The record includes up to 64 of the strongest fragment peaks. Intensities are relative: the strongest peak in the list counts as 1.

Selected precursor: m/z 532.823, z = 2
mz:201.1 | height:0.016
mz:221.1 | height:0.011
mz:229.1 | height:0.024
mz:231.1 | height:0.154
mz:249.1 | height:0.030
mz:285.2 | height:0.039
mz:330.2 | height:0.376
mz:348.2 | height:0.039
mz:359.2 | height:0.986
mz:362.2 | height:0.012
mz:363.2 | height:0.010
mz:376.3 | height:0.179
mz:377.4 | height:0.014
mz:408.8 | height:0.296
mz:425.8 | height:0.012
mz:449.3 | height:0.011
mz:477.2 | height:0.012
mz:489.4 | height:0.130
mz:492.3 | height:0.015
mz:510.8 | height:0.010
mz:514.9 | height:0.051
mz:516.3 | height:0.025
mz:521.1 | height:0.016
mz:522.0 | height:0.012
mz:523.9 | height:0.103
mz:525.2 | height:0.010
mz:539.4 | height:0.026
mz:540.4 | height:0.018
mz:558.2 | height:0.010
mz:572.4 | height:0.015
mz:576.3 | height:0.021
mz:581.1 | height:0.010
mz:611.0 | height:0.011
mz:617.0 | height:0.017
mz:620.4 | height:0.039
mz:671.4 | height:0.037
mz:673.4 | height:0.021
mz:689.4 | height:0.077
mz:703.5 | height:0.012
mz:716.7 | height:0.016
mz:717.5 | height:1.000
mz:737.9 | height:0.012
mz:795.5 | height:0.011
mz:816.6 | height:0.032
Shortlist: {"FTVPMLK[TMT6plex]": "99%"}
Modifications: a TMT 6/10/11-plex tag on K7
Share of listed intensity explained: 88%
Cleavages seen: 5 of 6
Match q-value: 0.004
Protein: X-ray repair cross-complementing protein 6 (XRCC6, P12956)
Location: 576-582
Species: Homo sapiens
Fragment annotation:
m/z 231.1: b2-H2O
m/z 249.1: b2
m/z 330.2: b3-H2O
m/z 348.2: b3
m/z 359.2: y4(2+) or y1-NH3
m/z 376.3: y1
m/z 377.4: y1 M+1
m/z 408.8: y5(2+)
m/z 489.4: y2
m/z 523.9: p-H2O(2+)
m/z 576.3: b5
m/z 620.4: y3
m/z 671.4: b6-H2O
m/z 689.4: b6
m/z 717.5: y4
m/z 816.6: y5

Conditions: The sample was taken from Homo sapiens. Protease used: trypsin. Spectra from Orbitrap Fusion Lumos, fragmentation method CID. Fragments were measured at unit resolution, so match them within 0.5 m/z.